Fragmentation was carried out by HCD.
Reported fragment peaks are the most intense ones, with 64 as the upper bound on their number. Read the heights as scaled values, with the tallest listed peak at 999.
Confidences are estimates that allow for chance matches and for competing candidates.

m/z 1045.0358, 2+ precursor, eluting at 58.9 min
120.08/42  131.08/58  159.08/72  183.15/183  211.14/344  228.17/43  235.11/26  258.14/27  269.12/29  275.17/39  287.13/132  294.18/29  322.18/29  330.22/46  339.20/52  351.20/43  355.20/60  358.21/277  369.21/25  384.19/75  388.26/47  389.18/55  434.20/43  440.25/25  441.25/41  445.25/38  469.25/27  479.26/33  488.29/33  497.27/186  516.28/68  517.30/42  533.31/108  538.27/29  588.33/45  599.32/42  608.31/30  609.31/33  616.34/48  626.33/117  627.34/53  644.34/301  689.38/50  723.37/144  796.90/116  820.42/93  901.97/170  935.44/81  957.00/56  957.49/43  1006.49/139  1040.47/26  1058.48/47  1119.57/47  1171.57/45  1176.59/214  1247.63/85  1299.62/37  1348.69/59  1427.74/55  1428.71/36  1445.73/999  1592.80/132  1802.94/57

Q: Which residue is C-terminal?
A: K = lysine.

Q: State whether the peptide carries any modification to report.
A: No, nothing to report.

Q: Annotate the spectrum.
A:
  275.17 y2 +QK
  388.26 y3 +L
  517.30 y4 +E
  588.33 y5 +A
  689.38 y6 +T
  820.42 y7 +M
  935.44 y8 +D
  1006.49 y9 +A
  1119.57 y10 +L
  1176.59 y11 +G
  1247.63 y12 +A
  1348.69 y13 +T
  1445.73 y14 +P
  723.37 y14²⁺
  1592.80 y15 +F
  796.90 y15²⁺
  1802.94 y17 +PL
  901.97 y17²⁺
  159.08 b2 +SA
  287.13 b3 +Q
  384.19 b4 +P
  497.27 b5 +L
  644.34 b6 +F
  258.14 y2-NH3
  1428.71 y14-NH3
  957.00 y18-H2O²⁺
  957.49 y18-NH3²⁺
  269.12 b3-H2O
  479.26 b5-H2O
  626.33 b6-H2O
  131.08 a2
  616.34 a6
  183.15 internal PL-CO
  211.14 internal PL
  339.20 internal QPL
  358.21 internal PLF
  440.25 internal PTAGL
  120.08 imm(F)

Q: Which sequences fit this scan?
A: SAQPLFPTAGLADMTAELQK
Certainty: confident
Alternative assignments: none in contention

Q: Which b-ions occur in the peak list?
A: b2, b3, b4, b5 and b6.

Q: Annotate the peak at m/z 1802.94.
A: At m/z 1802.94 the ion is y17, which denotes the last 17 residues (PLFPTAGLADMTAELQK), charge 1+.